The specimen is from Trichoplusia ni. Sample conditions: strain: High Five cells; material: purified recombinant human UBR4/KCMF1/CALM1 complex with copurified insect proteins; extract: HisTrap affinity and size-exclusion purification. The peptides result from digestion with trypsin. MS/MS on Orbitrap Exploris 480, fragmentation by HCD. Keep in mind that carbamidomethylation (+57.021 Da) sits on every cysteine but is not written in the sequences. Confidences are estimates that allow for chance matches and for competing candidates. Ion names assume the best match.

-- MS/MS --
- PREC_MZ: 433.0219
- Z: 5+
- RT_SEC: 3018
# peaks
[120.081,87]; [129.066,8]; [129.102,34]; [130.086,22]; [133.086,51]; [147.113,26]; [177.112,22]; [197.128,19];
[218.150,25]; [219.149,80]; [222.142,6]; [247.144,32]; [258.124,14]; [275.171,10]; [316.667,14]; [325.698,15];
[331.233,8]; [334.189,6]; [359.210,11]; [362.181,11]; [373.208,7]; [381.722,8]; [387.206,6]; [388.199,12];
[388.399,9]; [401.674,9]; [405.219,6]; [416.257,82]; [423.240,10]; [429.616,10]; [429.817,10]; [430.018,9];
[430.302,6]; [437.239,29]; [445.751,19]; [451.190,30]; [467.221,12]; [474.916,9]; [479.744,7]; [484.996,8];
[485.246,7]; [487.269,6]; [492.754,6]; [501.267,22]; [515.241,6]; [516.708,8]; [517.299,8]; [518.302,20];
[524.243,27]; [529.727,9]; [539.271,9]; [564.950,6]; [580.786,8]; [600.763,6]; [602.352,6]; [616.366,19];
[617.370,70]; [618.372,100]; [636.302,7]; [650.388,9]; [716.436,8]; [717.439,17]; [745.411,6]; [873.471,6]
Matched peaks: y1 147.113, y2 218.150, y4 515.241, y4++ 258.124, y7++ 467.221, y8++ 524.243, y9++ 580.786, y15^5 388.199, b3 362.181, b5++ 316.667, b6 745.411, b6++ 373.208, b7 873.471, b7++ 437.239, b8++ 501.267, y1-H2O 129.102, y1-NH3 130.086, y10-NH3++ 636.302, b8-NH3++ 492.754, a2 197.128, a3 334.189, precursor-NH3^5 429.616, imm(F) 120.081, y15^5 13C 388.399, precursor-NH3^5 13C 429.817, precursor-NH3^5 13C2 430.018
Peptide matches:
#1 [Gln->pyro-Glu]-QIHNRIQQLNFRDCHAK [near certain]
Molecular formula: C92H145N33O26S; Mass error: -1.3 ppm; Cleavages seen: 11 of 16; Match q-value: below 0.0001; From protein: Ras GTPase-activating protein-binding protein 2 (LOC113493164, A0A7E5VES6); Location: 61-77; Taxon: Trichoplusia ni